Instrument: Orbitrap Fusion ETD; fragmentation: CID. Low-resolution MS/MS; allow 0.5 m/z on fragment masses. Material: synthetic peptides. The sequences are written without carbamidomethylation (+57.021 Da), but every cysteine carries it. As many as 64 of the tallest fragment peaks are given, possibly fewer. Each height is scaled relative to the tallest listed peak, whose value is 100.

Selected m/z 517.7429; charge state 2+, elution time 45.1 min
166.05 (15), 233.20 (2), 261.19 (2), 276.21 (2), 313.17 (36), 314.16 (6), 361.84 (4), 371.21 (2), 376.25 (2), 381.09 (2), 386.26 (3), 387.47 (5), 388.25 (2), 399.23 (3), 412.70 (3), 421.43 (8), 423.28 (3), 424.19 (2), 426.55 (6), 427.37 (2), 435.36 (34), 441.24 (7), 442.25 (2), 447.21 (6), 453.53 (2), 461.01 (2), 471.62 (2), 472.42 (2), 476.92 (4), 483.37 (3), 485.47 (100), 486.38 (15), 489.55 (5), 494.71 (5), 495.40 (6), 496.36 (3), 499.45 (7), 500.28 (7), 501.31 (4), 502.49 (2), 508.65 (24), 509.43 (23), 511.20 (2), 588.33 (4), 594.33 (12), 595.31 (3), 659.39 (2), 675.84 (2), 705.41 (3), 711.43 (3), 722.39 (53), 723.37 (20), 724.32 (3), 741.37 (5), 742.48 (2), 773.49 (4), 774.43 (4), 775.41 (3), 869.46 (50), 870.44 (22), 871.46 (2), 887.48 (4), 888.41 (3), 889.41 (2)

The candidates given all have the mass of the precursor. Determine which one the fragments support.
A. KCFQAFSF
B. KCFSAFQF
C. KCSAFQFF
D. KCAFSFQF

Chosen: C (KCSAFQFF). b and y ions that find a matching peak: 4 for A, 7 for B, 12 for C and 7 for D.

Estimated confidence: 0.99
Fragment matches:
* 166.05 = y1
* 261.19 = a2
* 313.17 = y2
* 423.28 = y3-H2O
* 435.36 = b7²⁺
* 441.24 = y3
* 442.25 = y3 13C
* 447.21 = b4
* 508.65 = precursor-H2O²⁺
* 588.33 = y4
* 594.33 = b5
* 595.31 = b5 13C
* 705.41 = b6-NH3
* 722.39 = b6
* 723.37 = b6 13C
* 869.46 = b7
* 870.44 = b7 13C